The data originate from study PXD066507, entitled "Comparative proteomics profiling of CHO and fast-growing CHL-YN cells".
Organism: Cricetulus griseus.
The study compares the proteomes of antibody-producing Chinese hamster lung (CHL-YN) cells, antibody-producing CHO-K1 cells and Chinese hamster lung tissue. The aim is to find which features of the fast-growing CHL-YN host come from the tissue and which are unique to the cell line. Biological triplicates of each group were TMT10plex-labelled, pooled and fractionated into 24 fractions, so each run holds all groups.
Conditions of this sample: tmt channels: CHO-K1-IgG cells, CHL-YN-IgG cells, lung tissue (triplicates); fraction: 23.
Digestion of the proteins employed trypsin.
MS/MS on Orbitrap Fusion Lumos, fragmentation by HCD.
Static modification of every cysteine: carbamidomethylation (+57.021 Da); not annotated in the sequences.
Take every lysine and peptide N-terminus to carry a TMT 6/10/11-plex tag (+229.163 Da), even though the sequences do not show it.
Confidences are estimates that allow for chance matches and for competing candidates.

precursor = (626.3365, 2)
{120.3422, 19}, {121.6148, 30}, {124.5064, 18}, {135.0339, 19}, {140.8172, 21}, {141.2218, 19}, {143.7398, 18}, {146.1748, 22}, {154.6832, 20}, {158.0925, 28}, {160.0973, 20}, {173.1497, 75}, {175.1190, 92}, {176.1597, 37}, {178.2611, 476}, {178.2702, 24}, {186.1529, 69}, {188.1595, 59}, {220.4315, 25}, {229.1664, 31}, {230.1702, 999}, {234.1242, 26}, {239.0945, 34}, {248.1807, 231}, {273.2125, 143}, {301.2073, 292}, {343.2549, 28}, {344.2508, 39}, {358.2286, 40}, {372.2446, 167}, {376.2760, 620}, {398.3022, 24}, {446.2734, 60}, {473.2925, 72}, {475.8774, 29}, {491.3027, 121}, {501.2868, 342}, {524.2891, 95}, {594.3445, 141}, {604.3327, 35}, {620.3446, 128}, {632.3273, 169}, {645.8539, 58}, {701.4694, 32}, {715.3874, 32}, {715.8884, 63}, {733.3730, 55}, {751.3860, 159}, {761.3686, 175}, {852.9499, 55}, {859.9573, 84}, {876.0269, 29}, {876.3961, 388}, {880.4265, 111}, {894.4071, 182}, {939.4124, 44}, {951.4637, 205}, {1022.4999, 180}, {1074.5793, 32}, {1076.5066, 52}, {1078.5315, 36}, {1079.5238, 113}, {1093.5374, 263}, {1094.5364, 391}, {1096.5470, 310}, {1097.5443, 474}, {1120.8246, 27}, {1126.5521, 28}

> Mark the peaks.
tag ion: 230.1702
a1: 273.2125
b1: 301.2073
a2: 344.2508
b2: 372.2446
y1: 376.2760
a3: 473.2925
y2: 491.3027
b3: 501.2868
a4: 604.3327
y3: 620.3446
b4: 632.3273
y4-H2O: 733.3730
y4: 751.3860
b5: 761.3686
b6: 876.3961
y5: 880.4265
y6: 951.4637

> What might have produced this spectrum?
AAEMEDK
How sure: high